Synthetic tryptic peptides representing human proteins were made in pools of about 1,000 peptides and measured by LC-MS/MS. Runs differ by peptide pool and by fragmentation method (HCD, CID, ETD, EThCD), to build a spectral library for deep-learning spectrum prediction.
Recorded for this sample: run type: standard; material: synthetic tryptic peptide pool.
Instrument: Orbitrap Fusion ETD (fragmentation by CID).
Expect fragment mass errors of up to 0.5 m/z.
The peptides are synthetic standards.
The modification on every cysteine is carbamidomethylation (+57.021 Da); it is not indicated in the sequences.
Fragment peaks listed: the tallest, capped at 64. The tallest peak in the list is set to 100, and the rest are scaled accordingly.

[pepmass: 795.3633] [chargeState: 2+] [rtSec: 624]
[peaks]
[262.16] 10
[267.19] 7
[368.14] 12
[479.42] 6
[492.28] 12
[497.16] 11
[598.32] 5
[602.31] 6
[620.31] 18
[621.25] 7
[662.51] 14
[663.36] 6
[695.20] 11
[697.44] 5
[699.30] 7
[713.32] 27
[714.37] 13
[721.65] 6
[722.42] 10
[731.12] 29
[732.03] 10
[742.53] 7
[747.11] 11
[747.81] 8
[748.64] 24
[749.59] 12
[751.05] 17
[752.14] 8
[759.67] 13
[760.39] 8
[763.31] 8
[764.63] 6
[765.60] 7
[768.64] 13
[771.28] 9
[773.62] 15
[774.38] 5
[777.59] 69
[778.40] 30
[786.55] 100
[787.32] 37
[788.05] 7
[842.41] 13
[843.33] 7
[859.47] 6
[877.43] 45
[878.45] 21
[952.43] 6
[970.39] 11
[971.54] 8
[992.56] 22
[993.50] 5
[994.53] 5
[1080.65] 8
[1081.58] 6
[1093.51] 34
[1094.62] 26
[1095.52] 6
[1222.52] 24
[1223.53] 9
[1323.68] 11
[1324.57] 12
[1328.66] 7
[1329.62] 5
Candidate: [+42.0106]-SHTETDEKQTESR (probable, 85%); alternatively none of these (unlikely, 15%)
PTMs: acetylation on the N-terminus; Molecular formula: C62H100N20O29; Intensity explained: 57%; Cleavages seen: 10 of 12; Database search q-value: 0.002; Measured neutral mass: 1588.712 Da; Stretches of unproven order: T10-E11, S12-R13
Fragment matches:
prec-H2O++ 786.55
y7 877.43
y9 1093.51
y12++ 731.12
b6 713.32
y9 M+1 1094.62
y10 1222.52
y8 992.56
y7 M+1 878.45
y5 620.31
y11++ 662.51
b6 M+1 714.37
b7 842.41
y4 492.28
b3 368.14
b8 970.39
y11 1323.68
b6-H2O 695.20
b4 497.16
y2 262.16
y10 M+1 1223.53
b8 M+1 971.54
b11 1328.66
y5 M+1 621.25
b7 M+1 843.33
b2 267.19
y7-H2O 859.47
b8-H2O 952.43
y5-H2O 602.31
b5 598.32
b11 M+1 1329.62
y8 M+1 993.50